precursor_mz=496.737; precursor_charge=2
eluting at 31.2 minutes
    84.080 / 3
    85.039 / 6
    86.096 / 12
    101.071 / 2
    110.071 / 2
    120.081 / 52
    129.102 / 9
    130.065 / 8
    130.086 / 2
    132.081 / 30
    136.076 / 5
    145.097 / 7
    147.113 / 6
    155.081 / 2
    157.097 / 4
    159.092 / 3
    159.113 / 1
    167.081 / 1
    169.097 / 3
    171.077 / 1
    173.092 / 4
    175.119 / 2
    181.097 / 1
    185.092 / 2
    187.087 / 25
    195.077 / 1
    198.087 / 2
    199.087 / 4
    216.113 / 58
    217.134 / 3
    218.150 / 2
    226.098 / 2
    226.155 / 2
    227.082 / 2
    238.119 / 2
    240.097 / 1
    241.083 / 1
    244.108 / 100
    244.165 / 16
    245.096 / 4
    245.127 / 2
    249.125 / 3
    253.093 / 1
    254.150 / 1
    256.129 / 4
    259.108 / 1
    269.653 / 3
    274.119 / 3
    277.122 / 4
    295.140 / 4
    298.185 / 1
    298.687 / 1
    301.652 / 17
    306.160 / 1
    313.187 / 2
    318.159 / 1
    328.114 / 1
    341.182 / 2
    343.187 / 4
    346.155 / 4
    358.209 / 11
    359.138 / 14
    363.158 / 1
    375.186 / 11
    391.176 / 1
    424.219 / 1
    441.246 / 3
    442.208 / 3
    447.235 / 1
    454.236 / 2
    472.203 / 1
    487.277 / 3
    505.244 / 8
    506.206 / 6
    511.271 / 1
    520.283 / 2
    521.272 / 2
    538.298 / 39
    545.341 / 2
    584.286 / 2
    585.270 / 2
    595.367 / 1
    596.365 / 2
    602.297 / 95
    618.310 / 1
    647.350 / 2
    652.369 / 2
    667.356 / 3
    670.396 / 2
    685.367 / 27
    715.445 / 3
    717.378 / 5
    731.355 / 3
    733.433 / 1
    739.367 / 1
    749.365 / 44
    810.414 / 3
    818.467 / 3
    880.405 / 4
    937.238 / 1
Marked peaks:
* 147.113 = y1 +K
* 244.165 = y2 +P
* 358.209 = y3 +N
* 505.244 = y4 +M(ox)
* 602.297 = y5 +P
* 301.652 = y5++
* 749.365 = y6 +F
* 375.186 = y6++
* 244.108 = b2 +GW
* 391.176 = b3 +F
* 129.102 = y1-H2O
* 130.086 = y1-NH3
* 226.155 = y2-H2O
* 341.182 = y3-NH3
* 441.246 = y4-CH4SO
* 538.298 = y5-CH4SO
* 585.270 = y5-NH3
* 269.653 = y5-CH4SO++
* 685.367 = y6-CH4SO
* 343.187 = y6-CH4SO++
* 226.098 = b2-H2O
* 216.113 = a2
* 217.134 = int(FP-CO)
* 245.096 = int(PM(ox))
* 245.127 = int(FP)
* 359.138 = int(PM(ox)N)
* 506.206 = int(FPM(ox)N)
* 84.080 = Imm-K-NH3
* 120.081 = Imm-F
* 159.092 = Imm-W
Likeliest peptide: GWFPM(ox)NPK
Match confidence: confident, 99%
Next best: none in contention
Mods: oxidation on M5; Elemental formula: C47H65N11O11S; Calculated mass: 991.4586 Da; Bonds covered: 6 of 7; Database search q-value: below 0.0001; Order taken from the database: G1-W2

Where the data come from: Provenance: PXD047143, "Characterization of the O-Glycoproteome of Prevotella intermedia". The sample originates from Prevotella intermedia ATCC 25611 = DSM 20706. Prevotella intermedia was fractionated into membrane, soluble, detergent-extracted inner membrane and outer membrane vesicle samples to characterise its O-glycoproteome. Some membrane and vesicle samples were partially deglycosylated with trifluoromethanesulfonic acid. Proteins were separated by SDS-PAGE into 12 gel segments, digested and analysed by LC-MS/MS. Sample details: strain: ATCC 25611. The digestion used trypsin. Instrument: Orbitrap Fusion Lumos.